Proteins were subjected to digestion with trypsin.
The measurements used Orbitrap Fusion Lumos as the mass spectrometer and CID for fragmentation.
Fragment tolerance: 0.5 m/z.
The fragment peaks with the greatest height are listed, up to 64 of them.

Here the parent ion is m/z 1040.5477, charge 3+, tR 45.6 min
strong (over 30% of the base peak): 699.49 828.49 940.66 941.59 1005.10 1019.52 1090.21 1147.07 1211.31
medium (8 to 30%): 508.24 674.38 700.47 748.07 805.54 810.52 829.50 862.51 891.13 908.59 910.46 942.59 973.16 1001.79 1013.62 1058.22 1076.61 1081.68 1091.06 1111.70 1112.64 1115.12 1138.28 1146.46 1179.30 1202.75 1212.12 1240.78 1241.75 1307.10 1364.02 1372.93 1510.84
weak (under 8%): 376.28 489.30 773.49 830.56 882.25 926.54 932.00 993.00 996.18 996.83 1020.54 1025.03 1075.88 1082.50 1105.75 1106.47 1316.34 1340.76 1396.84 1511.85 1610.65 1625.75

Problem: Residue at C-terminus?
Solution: It is lysine (K).

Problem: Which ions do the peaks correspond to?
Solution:
376.28  y_1 +K(+229.16)
489.30  y_2 +L
699.49  y_4 +PL
828.49  y_5 +E
941.59  y_6 +I
1111.70  y_8 +GL
1240.78  y_9 +E
1396.84  y_11 +GV
1510.84  y_12 +N
1105.75  y_18++
508.24  b_2 +(+229.16)-YD
910.46  b_6
674.38  b_10++
748.07  b_11++ +F
805.54  b_12++ +D
862.51  b_13++ +N
891.13  b_14++ +G
940.66  b_15++ +V
1005.10  b_16++ +E
1090.21  b_18++ +GL
1146.46  b_19++ +I
1211.31  b_20++ +E
1316.34  b_22++ +PL
1372.93  b_23++ +L
810.52  y_5-H2O
1307.10  b_22-H2O++ or y_22++
700.47  y_4 iso1
829.50  y_5 iso1
942.59  y_6 iso1
1112.64  y_8 iso1
1241.75  y_9 iso1
1511.85  y_12 iso1

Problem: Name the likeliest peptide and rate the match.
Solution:
  (+229.16)-YDAM(+15.99)ALGNHEFDNGVEGLIEPLLK(+229.16) (0.99)

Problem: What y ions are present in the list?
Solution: y1, y2, y4, y5, y6, y8, y9, y11, y12 and y18.

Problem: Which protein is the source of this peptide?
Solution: 5'-nucleotidase (NT5E, P21589), residues 110 to 133.